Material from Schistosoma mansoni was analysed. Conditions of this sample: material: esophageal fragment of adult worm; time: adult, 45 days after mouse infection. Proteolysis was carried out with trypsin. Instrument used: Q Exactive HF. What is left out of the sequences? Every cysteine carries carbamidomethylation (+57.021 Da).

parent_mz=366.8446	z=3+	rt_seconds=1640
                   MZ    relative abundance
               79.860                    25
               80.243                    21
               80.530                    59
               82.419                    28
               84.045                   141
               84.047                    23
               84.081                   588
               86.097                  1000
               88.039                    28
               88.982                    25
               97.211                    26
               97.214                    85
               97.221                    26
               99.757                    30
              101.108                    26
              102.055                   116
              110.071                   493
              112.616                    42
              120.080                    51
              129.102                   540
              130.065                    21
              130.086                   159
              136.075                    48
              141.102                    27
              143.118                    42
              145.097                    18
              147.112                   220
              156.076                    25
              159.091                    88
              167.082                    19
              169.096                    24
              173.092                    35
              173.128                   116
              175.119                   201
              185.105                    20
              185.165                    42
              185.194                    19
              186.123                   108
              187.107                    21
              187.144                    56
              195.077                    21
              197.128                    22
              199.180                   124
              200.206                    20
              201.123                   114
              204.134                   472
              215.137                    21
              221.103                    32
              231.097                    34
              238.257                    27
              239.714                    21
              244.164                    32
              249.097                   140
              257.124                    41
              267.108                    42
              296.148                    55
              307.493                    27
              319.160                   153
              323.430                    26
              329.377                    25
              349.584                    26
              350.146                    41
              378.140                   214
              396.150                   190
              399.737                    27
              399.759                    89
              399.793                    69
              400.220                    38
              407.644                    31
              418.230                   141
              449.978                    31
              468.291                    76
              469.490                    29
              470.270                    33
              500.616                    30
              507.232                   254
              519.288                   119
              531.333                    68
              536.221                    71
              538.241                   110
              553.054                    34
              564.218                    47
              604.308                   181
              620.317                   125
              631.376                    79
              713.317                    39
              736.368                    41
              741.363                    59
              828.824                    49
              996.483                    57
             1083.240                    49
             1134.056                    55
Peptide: VEEHWVDGK
Assignment confidence: confident, 99%
Other contenders: -
Mods: none
Intensity explained: 49%
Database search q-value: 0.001
Source protein: RNA-splicing ligase RtcB homolog (A0A3Q0KHV1)
Protein positions: 358-366
Measured neutral mass: 1097.512 Da
Annotation:
* 84.045 = E-H2O immonium
* 84.081 = K-NH3 immonium
* 88.039 = D immonium
* 101.108 = K immonium
* 102.055 = E immonium
* 110.071 = H immonium
* 129.102 = y1-H2O
* 130.086 = y1-NH3
* 147.112 = y1
* 159.091 = W immonium
* 186.123 = y2-H2O
* 187.107 = y2-NH3
* 201.123 = a2
* 204.134 = y2
* 319.160 = y3
* 378.140 = internal-EEH-H2O
* 396.150 = internal-EEH
* 400.220 = y4-H2O
* 418.230 = y4
* 538.241 = internal-HWVD
* 604.308 = y5
* 741.363 = y6